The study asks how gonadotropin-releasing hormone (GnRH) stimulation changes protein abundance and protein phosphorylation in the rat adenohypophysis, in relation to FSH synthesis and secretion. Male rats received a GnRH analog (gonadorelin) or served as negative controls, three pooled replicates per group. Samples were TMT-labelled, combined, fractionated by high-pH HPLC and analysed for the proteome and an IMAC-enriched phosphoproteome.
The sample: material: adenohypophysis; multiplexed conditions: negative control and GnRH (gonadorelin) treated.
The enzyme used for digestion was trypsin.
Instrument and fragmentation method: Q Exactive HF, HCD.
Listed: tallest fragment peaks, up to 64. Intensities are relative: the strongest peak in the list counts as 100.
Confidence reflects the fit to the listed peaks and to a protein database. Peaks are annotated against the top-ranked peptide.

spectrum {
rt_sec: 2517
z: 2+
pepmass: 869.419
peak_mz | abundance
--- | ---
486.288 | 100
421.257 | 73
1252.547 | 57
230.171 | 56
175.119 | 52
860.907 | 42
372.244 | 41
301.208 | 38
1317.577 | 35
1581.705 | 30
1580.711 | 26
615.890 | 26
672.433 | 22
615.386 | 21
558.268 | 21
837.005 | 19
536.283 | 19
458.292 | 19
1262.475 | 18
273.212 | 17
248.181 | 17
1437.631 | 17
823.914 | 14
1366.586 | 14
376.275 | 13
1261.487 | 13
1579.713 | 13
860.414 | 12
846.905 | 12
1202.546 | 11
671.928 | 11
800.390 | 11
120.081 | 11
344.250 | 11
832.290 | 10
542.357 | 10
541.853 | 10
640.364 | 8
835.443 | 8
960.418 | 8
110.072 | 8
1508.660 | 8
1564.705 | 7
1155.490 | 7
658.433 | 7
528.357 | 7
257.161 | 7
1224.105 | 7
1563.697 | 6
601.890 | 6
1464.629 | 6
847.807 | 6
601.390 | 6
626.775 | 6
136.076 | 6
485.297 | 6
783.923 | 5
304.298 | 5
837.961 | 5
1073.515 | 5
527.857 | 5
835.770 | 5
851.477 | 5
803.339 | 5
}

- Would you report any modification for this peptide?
  Yes. To be listed: a TMT 6/10/11-plex tag on the N-terminus, carbamidomethylation on C6 and carbamidomethylation on C7.

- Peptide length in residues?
  Length: 13 residues.

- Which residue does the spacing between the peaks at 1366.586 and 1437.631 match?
  Gap of 71.045 observed, consistent with residue mass 71.037 for alanine (A).

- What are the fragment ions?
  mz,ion
175.119,y1 +R
421.257,y3 +FV
536.283,y4 +D
1155.490,y9
1252.547,y10 +P
626.775,y10²⁺
1366.586,y11 +N
1437.631,y12 +A
301.208,b1 +[+229.1629]-A
372.244,b2 +A
486.288,b3 +N
640.364,b5 +PG
800.390,b6 +C[+57.0215]
960.418,b7 +C[+57.0215]
1073.515,b8 +L
1202.546,b9 +E
1317.577,b10 +D
1464.629,b11 +F
1563.697,b12 +V
257.161,y2-NH3
273.212,a1
344.250,a2
458.292,a3
860.414,p-H2O²⁺
860.907,p-NH3²⁺
120.081,Imm-F
230.171,whole tag
1564.705,b12 iso1

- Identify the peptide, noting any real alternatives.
  [+229.1629]-AANPGC[+57.0215]C[+57.0215]LEDFVR
Confidence: very high, 99%

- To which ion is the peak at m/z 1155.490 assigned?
  You are looking at y9 at m/z 1155.490, which corresponds to the last 9 residues (GCCLEDFVR), charge 1+.

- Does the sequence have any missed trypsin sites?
  Missed sites: 0.